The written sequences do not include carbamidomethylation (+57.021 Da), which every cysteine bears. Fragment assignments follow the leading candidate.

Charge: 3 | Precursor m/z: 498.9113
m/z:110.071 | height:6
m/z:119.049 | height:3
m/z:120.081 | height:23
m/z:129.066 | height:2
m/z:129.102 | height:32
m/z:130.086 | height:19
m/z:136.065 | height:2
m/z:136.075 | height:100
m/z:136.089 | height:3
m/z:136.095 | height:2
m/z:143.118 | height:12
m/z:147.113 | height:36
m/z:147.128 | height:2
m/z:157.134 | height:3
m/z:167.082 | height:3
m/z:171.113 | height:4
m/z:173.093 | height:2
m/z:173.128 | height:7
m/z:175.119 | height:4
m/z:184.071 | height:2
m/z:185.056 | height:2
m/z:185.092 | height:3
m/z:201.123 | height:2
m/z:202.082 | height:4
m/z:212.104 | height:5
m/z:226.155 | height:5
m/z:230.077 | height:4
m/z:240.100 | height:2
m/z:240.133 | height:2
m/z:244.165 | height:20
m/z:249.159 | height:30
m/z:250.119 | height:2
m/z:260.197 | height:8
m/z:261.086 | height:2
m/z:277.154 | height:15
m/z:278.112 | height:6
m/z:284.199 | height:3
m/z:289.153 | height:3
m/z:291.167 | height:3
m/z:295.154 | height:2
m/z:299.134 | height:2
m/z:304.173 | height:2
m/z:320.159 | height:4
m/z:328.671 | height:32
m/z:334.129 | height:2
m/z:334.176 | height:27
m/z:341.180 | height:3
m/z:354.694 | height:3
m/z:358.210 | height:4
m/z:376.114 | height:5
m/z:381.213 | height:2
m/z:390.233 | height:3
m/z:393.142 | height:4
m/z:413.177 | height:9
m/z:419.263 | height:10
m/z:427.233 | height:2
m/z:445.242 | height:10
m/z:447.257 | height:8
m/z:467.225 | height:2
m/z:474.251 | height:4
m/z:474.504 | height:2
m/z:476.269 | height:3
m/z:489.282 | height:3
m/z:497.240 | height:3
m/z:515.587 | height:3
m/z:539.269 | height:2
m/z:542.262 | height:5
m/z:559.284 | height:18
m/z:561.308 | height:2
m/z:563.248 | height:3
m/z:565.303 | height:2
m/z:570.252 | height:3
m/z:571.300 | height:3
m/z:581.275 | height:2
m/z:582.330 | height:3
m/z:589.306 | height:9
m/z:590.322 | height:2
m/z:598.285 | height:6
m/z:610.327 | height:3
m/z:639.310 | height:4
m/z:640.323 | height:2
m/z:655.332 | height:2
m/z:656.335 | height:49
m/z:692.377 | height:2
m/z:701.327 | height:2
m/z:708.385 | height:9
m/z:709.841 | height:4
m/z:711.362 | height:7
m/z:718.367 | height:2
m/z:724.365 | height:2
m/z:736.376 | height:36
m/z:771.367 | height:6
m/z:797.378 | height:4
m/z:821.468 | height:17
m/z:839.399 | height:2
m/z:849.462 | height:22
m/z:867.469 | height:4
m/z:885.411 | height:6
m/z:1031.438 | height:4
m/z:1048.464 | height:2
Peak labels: [(147.113, "y1 +K"), (244.165, "y2 +P"), (358.210, "y3 +N"), (445.242, "y4 +S"), (559.284, "y5 +N"), (656.335, "y6 +P"), (328.671, "y6++"), (771.367, "y7 +D"), (885.411, "y8 +N"), (1048.464, "y9 +Y"), (581.275, "y10++ +L"), (277.154, "b2 +YL"), (334.176, "b3 +G"), (447.257, "b4 +L"), (610.327, "b5 +Y"), (724.365, "b6 +N"), (839.399, "b7 +D"), (129.102, "y1-H2O"), (130.086, "y1-NH3"), (226.155, "y2-H2O"), (341.180, "y3-NH3"), (427.233, "y4-H2O"), (542.262, "y5-NH3"), (639.310, "y6-NH3"), (320.159, "y6-NH3++"), (1031.438, "y9-NH3"), (249.159, "a2"), (419.263, "a4"), (582.330, "a5"), (143.118, "internal-LG-CO"), (171.113, "internal-LG"), (184.071, "internal-NS-H2O"), (202.082, "internal-NS"), (212.104, "internal-PN"), (230.077, "internal-ND"), (250.119, "internal-YN-CO"), (278.112, "internal-YN"), (284.199, "internal-LGL"), (299.134, "internal-PNS"), (393.142, "internal-YND"), (413.177, "internal-PNSN"), (136.075, "imm. Y")]
First choice: YLGLYNDPNSNPK
Match confidence: 99%
Calculated monoisotopic mass: 1493.7151 Da
Precursor mass error: -2.0 ppm
Intensity explained: 66%
Bonds covered: 11 of 12
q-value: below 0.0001
Neutral mass: 1493.712 Da
Order not shown by the fragments: Y1-L2

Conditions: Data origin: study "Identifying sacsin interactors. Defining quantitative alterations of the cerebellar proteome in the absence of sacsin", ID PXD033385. Species in the dataset: Homo sapiens and Mus musculus. Conditions of this sample: strain: C57BL/6; material: cerebellum; genotype: wild type; extract: whole tissue lysate (8 M urea); method: Orbitrap Exploris 480. The proteins were cleaved with trypsin. The fragmentation method was HCD.